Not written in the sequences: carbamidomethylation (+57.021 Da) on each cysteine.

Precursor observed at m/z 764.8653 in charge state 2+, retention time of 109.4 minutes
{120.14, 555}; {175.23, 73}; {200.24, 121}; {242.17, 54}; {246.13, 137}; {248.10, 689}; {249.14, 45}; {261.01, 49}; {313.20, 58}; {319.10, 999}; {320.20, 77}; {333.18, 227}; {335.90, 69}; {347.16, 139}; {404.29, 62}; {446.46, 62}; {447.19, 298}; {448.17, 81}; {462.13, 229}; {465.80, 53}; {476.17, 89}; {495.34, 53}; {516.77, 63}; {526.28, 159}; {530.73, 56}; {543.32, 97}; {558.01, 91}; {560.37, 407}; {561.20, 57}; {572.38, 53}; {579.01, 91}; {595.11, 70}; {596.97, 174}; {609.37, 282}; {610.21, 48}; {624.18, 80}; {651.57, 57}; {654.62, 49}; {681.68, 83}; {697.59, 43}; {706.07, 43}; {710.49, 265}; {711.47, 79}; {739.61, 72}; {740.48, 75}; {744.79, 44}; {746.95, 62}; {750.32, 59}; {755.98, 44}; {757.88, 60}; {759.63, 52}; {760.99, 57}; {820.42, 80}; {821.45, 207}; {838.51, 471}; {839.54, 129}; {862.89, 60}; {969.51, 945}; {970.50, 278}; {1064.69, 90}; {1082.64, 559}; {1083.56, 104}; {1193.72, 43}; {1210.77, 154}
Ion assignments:
ion	m/z
Imm-F	120.14
y1	175.23
y2	246.13
b2	248.10
b3	319.10
y3	333.18
b4	447.19
b4 isotope	448.17
y4	462.13
b5-NH3	543.32
b5	560.37
b5 isotope	561.20
y10-H2O^2	596.97
y5	609.37
y5 isotope	610.21
y6	710.49
y6 isotope	711.47
precursor-H2O^2	755.98
y7-H2O	820.42
y7-NH3	821.45
y7	838.51
y7 isotope	839.54
y8	969.51
y8 isotope	970.50
y9-H2O	1064.69
y9	1082.64
y9 isotope	1083.56
y10-NH3	1193.72
y10	1210.77
ID: [Carbamyl]-GFAQLMQTFESAR
Estimated confidence: high
Not ruled out: -
Modified residues: carbamylation on the N-terminus | Molecular formula: C66H101N19O21S | Calculated monoisotopic mass: 1527.7140 Da | Matched intensity: 76% | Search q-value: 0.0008

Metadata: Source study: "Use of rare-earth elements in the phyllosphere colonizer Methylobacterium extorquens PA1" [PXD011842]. The sample originates from Methylorubrum extorquens PA1. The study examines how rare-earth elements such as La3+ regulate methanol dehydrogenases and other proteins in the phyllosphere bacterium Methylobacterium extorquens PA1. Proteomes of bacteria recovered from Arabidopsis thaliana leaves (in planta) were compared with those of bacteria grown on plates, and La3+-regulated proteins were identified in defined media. Enzyme: trypsin. MS2 spectra: HCD, acquired on Orbitrap Fusion. Fragment masses are of low resolution, good to about 0.5 m/z.